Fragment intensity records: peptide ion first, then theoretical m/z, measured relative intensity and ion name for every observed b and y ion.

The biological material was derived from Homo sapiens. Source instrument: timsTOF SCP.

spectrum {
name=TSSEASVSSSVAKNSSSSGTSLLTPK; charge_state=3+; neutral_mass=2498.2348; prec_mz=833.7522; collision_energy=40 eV
"m/z","rel_int","Annotation"
"405.162","100","b4"
"903.515","95","y9"
"345.213","61","y3"
"458.297","60","y4"
"1012.529","55","y21 2+"
"919.479","53","y19 2+"
"244.166","48","y2"
"739.396","48","y15 2+"
"875.963","48","y18 2+"
"662.299","44","b7"
"990.547","42","y10"
"1156.085","40","y24 2+"
"1477.786","39","y15"
"759.461","38","y7"
"816.483","23","y8"
"476.199","20","b5"
"563.231","11","b6"
"836.363","11","b9"
"1164.611","11","y12"
"749.331","10","b8"
}

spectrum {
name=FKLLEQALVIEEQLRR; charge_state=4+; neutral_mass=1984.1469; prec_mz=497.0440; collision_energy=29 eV
"m/z","rel_int","Annotation"
"521.804","100","y8 2+"
"351.206","85","y5 2+"
"578.346","66","y9 2+"
"380.224","52","b6 2+"
"613.864","46","y10 2+"
"415.742","43","b7 2+"
"415.728","42","y6 2+"
"677.894","40","y11 2+"
"631.381","35","b5"
"502.339","33","b4"
"389.255","32","b3"
"472.270","31","y7 2+"
"943.532","31","y7"
"521.818","30","b9 2+"
"472.284","28","b8 2+"
"276.171","23","b2"
"830.477","21","b7"
"742.415","15","y12 2+"
}

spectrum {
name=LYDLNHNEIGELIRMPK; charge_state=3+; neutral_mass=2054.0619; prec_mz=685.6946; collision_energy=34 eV
"m/z","rel_int","Annotation"
"392.182","100","b3"
"889.965","86","y15 2+"
"943.539","70","y8"
"379.241","60","y6 2+"
"277.155","50","b2"
"472.273","39","y8 2+"
"375.206","35","y3"
"775.909","35","y13 2+"
"556.772","34","b9 2+"
"644.391","34","y5"
"531.307","34","y4"
"443.763","31","y7 2+"
"500.230","30","b8 2+"
"649.804","29","b11 2+"
"757.475","26","y6"
"322.699","25","y5 2+"
"906.459","24","b15 2+"
"593.337","23","y10 2+"
"832.451","23","y14 2+"
"971.496","23","y16 2+"
"585.283","22","b10 2+"
"528.815","22","y9 2+"
"650.358","22","y11 2+"
"706.346","20","b12 2+"
"1056.623","19","y9"
"718.888","17","y12 2+"
"1185.666","17","y10"
"999.453","16","b8"
"1112.537","16","b9"
"756.367","14","b6"
"886.518","13","y7"
"244.166","10","y2"
"840.939","10","b14 2+"
"870.410","8","b7"
"1299.709","8","y11"
"505.266","8","b4"
"619.309","4","b5"
}

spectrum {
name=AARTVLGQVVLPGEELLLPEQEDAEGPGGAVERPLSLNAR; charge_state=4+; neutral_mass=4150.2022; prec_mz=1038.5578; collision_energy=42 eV
"m/z","rel_int","Annotation"
"696.404","100","b14 2+"
"770.452","79","y7"
"641.865","66","y12 2+"
"817.467","58","b16 2+"
"448.769","56","b9 2+"
"498.303","50","b10 2+"
"1146.564","44","y22 2+"
"904.966","40","y18 2+"
"811.934","38","y16 2+"
"896.531","38","b9"
"995.600","36","b10"
"797.463","35","b8"
"613.354","34","y11 2+"
"360.199","9","y3"
"499.299","9","b5"
"612.383","9","b6"
}

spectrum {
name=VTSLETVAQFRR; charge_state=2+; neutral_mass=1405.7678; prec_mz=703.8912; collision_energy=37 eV
"m/z","rel_int","Annotation"
"776.453","100","y6"
"288.155","97","b3"
"478.288","91","y3"
"631.330","78","b6"
"877.500","58","y7"
"530.282","52","b5"
"606.347","52","y4"
"677.384","15","y5"
}

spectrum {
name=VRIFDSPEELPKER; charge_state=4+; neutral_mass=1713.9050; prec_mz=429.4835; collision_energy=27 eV
"m/z","rel_int","Annotation"
"529.309","100","y4"
"432.257","97","y3"
"450.743","78","y7 2+"
"256.177","73","b2"
"386.222","62","y6 2+"
"642.393","57","y5"
"304.162","55","y2"
"516.329","52","b4"
"631.356","40","b5"
"499.269","31","y8 2+"
"900.479","28","y7"
"369.261","20","b3"
"771.436","16","y6"
"718.388","7","b6"
}

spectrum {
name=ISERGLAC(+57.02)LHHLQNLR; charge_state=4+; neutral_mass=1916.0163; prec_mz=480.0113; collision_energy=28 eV
"m/z","rel_int","Annotation"
"643.389","100","y5"
"780.448","88","y6"
"530.305","61","y4"
"815.418","52","b14 2+"
"272.148","50","b5 2+"
"486.267","45","b4"
"402.246","37","y3"
"459.257","36","y7 2+"
"322.198","34","y5 2+"
"631.333","32","y10 2+"
"515.799","32","y8 2+"
"694.367","30","b12 2+"
"288.203","28","y2"
"917.506","24","y7"
"595.814","24","y9 2+"
"569.295","23","b10 2+"
"543.289","22","b5"
"887.440","21","b8"
"390.727","13","y6 2+"
}